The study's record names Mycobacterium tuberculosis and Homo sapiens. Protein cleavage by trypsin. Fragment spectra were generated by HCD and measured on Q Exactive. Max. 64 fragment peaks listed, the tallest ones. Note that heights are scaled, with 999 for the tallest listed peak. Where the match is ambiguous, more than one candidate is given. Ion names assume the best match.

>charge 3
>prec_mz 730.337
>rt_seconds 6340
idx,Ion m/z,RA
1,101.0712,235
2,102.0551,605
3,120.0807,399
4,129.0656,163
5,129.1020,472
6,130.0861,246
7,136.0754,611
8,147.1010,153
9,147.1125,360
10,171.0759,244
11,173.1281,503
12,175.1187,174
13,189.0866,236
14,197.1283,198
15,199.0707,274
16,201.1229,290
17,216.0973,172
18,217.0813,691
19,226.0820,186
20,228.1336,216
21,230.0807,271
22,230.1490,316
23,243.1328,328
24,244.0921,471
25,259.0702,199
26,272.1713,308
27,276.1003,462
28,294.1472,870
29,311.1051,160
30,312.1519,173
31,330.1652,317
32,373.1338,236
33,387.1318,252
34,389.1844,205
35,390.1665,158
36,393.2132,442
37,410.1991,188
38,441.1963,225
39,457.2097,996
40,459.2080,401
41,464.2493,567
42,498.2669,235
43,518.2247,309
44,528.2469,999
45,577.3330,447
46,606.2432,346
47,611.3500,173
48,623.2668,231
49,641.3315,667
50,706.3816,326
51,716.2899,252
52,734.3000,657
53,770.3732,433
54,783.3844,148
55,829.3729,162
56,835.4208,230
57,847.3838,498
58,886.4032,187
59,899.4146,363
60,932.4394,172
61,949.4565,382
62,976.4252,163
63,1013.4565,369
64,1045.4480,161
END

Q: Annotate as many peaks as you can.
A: 101.0712 imm Q; 102.0551 imm E; 129.1020 y(1)-H2O; 130.0861 y(1)-NH3; 136.0754 imm Y; 147.1125 y(1); 173.1281 int SL-CO; 189.0866 a(2); 199.0707 b(2)-H2O; 201.1229 int SL; 216.0973 int NE-CO; 217.0813 b(2); 226.0820 int NE-H2O; 228.1336 int LN; 230.1490 y(2)-CH4SO; 243.1328 int LE; 244.0921 int NE; 276.1003 int M(ox)Q; 294.1472 y(2); 311.1051 int YM(ox); 312.1519 b(3)-H2O; 330.1652 b(3); 373.1338 int NEE; 389.1844 int M(ox)QI; 390.1665 int LEM(ox); 393.2132 y(3)-CH4SO; 441.1963 b(4)-H2O; 457.2097 y(3); 459.2080 b(4); 464.2493 y(4)-CH4SO; 518.2247 int LEM(ox)Q; 528.2469 y(4); 577.3330 y(5)-CH4SO; 606.2432 b(5); 641.3315 y(5); 716.2899 b(6)-H2O; 734.3000 b(6); 770.3732 y(6); 783.3844 y(13)-H2O++; 829.3729 b(7)-H2O; 835.4208 y(7)-CH4SO; 847.3838 b(7); 899.4146 y(7); 949.4565 y(8)-CH4SO; 976.4252 b(8); 1013.4565 y(8); 1045.4480 b(9)-H2O

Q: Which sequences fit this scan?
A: TDLEM(ox)QIESLNEELAYM(ox)K, probability 99%

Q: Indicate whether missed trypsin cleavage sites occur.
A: It has none.

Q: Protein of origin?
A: Keratin, type I cytoskeletal 12 (KRT12, Q99456, Homo sapiens), residues 247 to 264; the same sequence is also encoded elsewhere (other genes: 1).

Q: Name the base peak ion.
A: The annotation at m/z 528.2469 is y(4), which stands for the last 4 residues (AYMK), charge 1+.

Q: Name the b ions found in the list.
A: b2, b3, b4, b5, b6, b7 and b8.